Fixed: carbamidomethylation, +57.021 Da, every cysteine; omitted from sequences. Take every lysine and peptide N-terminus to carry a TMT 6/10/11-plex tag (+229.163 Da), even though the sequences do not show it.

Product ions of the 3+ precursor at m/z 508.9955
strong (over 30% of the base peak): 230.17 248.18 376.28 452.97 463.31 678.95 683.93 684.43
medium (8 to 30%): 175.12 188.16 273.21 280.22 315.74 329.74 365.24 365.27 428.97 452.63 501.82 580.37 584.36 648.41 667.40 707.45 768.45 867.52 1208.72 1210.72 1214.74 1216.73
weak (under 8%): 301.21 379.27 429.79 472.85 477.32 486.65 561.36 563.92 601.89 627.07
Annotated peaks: 376.28 y1, 580.37 y3, 667.40 y4, 768.45 y5, 867.52 y6, 301.21 b1, 329.74 b2 2+, 379.27 b3 2+, 429.79 b4 2+, 501.82 b6 2+, 273.21 a1, 230.17 tag ion
Candidate sequences: {"AKVTSGFK": 0.99}
Modifications: only the fixed ones | Theoretical neutral mass: 1523.9644 Da | Source protein: Contactin associated protein 2 (Cntnap2, A0A8I6GH02) | Protein positions: 953-960 | Protein's organism: Rattus norvegicus | Residues whose order the peaks leave open: none

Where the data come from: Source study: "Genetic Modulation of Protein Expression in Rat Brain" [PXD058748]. organism=Rattus norvegicus. Experimental condition: material: whole brain. Cleavage enzyme: trypsin. Instrument: Orbitrap Fusion; fragmentation: HCD.